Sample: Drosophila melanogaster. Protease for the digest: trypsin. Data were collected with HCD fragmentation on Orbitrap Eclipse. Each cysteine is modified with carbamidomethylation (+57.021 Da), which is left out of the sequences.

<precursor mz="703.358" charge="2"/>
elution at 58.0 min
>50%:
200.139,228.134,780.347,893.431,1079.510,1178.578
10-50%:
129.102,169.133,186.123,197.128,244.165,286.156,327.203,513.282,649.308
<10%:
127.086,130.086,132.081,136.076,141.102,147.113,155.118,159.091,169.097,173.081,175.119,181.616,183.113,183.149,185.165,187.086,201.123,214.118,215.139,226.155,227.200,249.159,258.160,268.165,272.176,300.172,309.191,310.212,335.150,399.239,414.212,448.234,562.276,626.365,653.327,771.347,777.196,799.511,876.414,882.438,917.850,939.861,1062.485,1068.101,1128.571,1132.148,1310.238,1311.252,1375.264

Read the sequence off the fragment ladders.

From precursor m/z 703.358 and charge 2+, the neutral mass comes to 1404.701 Da.

With water plus a proton (19.018) as the starting point, the y ladder from the C-terminus reads:
y1 175.119: +156.101 = R
y2 335.150: +160.031 = C(+57.02)
y3 448.234: +113.084 = L/I
y4 562.276: +114.042 = N
y5 649.308: +87.032 = S
y6 780.347: +131.039 = M
y7 893.431: +113.084 = L/I
y8 1079.510: +186.079 = W
y9 1178.578: +99.068 = V
Gap between the last y ion and the whole peptide (MH+): 227.13 = a gap that fits A + R, or L/I + N, or Q + V (order open)

The b series is read from the N-terminus and starts from a proton (1.007):
b2 228.134: +227.127 = a gap that fits A + R, or L/I + N, or Q + V (order open)
b3 327.203: +99.069 = V
b4 513.282: +186.079 = W
b5 626.365: +113.083 = L/I

Putting the steps together: <227.127>VWLMSNLCR. This is not a full sequence. I and L are not distinguished.

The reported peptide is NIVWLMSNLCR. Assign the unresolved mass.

227.127 = NI (calculated 227.127)
The peptide's calculated mass is 1404.701 Da.

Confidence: 0.99
Peak identities: 159.091 imm W, 175.119 y1, 200.139 a2, 228.134 b2, 258.160 internal VW-CO, 272.176 internal WL-CO, 286.156 internal VW, 300.172 internal WL, 309.191 b3-H2O, 327.203 b3, 335.150 y2, 399.239 internal IVW, 448.234 y3, 513.282 b4, 562.276 y4, 626.365 b5, 649.308 y5, 780.347 y6, 893.431 y7, 1062.485 y8-NH3, 1079.510 y8, 1178.578 y9